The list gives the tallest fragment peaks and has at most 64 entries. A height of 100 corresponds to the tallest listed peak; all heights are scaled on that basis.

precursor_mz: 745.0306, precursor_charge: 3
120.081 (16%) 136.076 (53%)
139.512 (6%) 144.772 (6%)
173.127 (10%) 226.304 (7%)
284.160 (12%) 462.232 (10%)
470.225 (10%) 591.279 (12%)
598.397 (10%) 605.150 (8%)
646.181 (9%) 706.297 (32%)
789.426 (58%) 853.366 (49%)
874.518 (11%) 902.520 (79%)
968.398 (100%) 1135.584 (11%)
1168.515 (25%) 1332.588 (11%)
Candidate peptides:
1. VRDIFTGLYSLDFDETGER (fairly confident)
Molecular formula: C99H149N25O34 | Error: +0.0 ppm | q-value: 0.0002 | Protein match: Glutathione synthetase (LOC113494305, A0A7E5VJC9) | Organism: Trichoplusia ni | Observed mass: 2232.070 Da | Order not fixed by the main ion series: V1-G7, S10-L11, T16-R19
Marked peaks:
- b2-NH3++, 120.081
- immonium Y, 136.076
- y4, 462.232
- y5, 591.279
- y6, 706.297
- b7, 789.426
- y7, 853.366
- a8, 874.518
- b8, 902.520
- y8, 968.398
- b10-NH3, 1135.584
- y10, 1168.515

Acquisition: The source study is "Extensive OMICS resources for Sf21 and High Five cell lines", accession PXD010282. Species in the dataset: Spodoptera frugiperda and Trichoplusia ni. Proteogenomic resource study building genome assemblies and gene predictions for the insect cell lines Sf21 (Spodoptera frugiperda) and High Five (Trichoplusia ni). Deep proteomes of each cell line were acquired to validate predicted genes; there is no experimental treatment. Conditions of this sample: strain: High Five; material: cells; extract: tryptic peptides, high pH reversed-phase prefractionated; method: MaxQuant Andromeda peak list, HCD FTMS. Peptides were generated by digestion with trypsin. Fragments with a clear isotope pattern were recalculated as singly charged ions.